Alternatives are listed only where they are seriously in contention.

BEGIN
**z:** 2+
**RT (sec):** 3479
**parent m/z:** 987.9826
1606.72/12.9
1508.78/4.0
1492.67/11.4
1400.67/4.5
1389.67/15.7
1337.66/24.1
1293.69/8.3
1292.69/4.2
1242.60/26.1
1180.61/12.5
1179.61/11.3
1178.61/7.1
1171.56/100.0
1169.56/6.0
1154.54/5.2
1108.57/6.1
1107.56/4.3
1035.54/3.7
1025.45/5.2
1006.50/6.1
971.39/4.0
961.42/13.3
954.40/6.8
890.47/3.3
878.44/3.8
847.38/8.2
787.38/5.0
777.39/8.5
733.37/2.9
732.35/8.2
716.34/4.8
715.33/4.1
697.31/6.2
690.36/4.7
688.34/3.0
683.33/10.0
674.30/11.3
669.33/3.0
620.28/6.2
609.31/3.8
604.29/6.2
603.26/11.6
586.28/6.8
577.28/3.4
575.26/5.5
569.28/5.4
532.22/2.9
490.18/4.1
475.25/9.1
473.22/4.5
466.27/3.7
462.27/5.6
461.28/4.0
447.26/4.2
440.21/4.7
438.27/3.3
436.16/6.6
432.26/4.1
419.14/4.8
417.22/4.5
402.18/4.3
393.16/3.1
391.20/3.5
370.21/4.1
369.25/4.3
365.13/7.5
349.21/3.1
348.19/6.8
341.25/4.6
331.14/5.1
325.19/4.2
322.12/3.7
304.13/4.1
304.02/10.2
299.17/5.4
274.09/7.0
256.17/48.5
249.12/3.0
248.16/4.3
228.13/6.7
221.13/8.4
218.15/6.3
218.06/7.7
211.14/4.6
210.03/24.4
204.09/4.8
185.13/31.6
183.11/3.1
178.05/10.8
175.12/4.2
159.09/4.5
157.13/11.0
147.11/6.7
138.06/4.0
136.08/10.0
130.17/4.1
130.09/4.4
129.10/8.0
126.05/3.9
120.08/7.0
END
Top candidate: ALALNCFAPINDQEGAEAK
Certainty: 99%
PTMs: none | Monoisotopic mass: 1973.9517 Da | Error: -0.5 ppm | Intensity explained: 55% | From protein: E3 ubiquitin-protein ligase UHRF1 (UHRF1, Q96T88) | Residues: 507-525 | Taxon: Homo sapiens | Neutral mass: 1973.951 Da | Order not fixed by the main ion series: A1-L2, P9-I10, G15-E17
Interpreted peaks: 1171.56 y11+, 256.17 b3+, 185.13 b2+, 1242.60 y12+, 1389.67 y13+, 961.42 y9+, 1606.72 y15+, 1492.67 y14+, 157.13 a2+, 475.25 y5+, 847.38 y8+, 732.35 y7+, 129.10 y1-H2O+, 218.06 NC internal, 365.13 NCF internal, 120.08 F immonium, 586.28 y11++, 147.11 y1+, 228.13 LN internal, 436.16 NCFA internal, 218.15 y2+, 604.29 y6+, 697.31 PINDQE internal, 569.28 b6-NH3+, 299.17 ALN internal, 1154.54 y11-NH3+, 331.14 LNC internal, 787.38 b8-NH3+, 716.34 b7-NH3+, 440.21 PIND internal, 211.14 PI internal, 341.25 a4+, 130.09 y1-NH3+, 402.18 ALNC internal, 369.25 b4+, 325.19 PIN internal, 715.33 y7-NH3+, 322.12 CFA internal, 466.27 b5-NH3+, 577.28 y11-H2O++, 733.37 b7+

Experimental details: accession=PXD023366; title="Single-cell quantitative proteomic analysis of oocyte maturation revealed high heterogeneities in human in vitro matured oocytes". Sample: Homo sapiens. Sample conditions: material: oocyte (single cell); time: germinal vesicle stage; treatment: none (immature). Proteolytic enzyme: trypsin. The peptide ions were fragmented by HCD; the mass spectrometer was Q Exactive HF.